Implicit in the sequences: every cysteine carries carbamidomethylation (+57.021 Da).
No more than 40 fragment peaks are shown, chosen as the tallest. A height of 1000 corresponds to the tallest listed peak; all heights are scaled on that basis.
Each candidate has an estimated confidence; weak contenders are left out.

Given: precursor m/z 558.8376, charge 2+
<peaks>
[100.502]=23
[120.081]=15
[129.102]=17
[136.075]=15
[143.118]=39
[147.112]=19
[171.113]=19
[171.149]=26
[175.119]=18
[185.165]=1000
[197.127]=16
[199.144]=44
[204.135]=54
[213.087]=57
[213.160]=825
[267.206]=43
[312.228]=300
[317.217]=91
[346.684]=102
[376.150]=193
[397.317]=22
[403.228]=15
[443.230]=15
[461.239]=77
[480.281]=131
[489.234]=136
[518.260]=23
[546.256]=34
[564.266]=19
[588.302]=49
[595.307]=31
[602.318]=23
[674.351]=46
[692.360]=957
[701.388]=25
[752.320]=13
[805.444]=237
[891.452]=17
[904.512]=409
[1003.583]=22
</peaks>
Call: LVVIPDYLGK (confident, 99%)
Molecular formula: C54H89N11O14
Monoisotopic mass: 1115.6590 Da
Matched intensity: 92%
Backbone bonds with an ion: 9 of 9
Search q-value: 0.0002
Observed mass: 1115.661 Da
Stretches of unproven order: none
Peak assignments: 129.102 = y1-H2O | 136.075 = immonium Y | 143.118 = int. LG-CO | 147.112 = y1 | 171.113 = int. LG | 171.149 = int. VV-CO | 185.165 = a2 | 199.144 = int. VV | 204.135 = y2 | 213.087 = int. PD | 213.160 = b2 | 312.228 = b3 | 317.217 = y3 | 346.684 = y6^2 | 376.150 = int. PDY | 403.228 = y7^2 | 480.281 = y4 | 489.234 = int. IPDY | 546.256 = int. PDYLG | 595.307 = y5 | 674.351 = y6-H2O | 692.360 = y6 | 805.444 = y7 | 904.512 = y8 | 1003.583 = y9

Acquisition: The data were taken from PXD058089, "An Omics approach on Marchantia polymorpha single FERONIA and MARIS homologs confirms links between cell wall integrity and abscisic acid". Organism(s): Marchantia polymorpha. The protease used was trypsin. The fragmentation method was HCD, and the measurements were made on Q Exactive Plus.